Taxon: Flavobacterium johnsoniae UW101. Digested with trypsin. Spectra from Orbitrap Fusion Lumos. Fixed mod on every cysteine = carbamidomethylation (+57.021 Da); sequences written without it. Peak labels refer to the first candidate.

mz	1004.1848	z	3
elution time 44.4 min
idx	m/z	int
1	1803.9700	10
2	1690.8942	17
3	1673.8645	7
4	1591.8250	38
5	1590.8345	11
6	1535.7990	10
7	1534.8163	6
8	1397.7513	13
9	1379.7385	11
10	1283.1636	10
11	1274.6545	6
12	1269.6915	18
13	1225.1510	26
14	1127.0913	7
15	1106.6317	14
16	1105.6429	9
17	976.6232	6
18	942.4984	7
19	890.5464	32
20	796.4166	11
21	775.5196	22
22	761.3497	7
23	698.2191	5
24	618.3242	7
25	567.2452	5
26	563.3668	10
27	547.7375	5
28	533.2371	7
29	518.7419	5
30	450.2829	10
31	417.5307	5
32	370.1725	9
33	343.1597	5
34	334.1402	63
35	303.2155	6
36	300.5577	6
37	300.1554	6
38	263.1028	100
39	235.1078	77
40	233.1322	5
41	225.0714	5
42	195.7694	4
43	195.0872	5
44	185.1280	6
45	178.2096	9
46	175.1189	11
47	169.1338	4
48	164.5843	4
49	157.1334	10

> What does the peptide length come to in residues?
26 residues.

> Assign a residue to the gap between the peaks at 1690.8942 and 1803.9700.
Taking the difference yields 113.0758, in agreement with leucine or isoleucine (L/I), residue mass 113.0841.

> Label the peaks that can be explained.
175.1189 y1 +R
303.2155 y2 +K
450.2829 y3 +F
563.3668 y4 +I
775.5196 y6 +IV
890.5464 y7 +D
1106.6317 y9 +TN(+0.98)
1269.6915 y10 +Y
1397.7513 y11 +Q
1534.8163 y12 +H
1591.8250 y13 +G
796.4166 y13²⁺
1690.8942 y14 +V
1803.9700 y15 +L
1225.1510 y21²⁺
263.1028 b2 +DF
334.1402 b3 +A
1379.7385 y11-H2O
1673.8645 y14-NH3
235.1078 a2
157.1334 int(AI-CO)
185.1280 int(AI)
195.0872 int(GH)
300.1554 int(AID)
370.1725 int(PTGN)
533.2371 int(PTGNY)

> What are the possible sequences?
DFAIDPTGNYLLVGHQYTN(+0.98)DIVIFKR
Estimated probability: 98%
Other candidates: nothing close

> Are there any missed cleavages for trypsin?
After K25; 1 in total.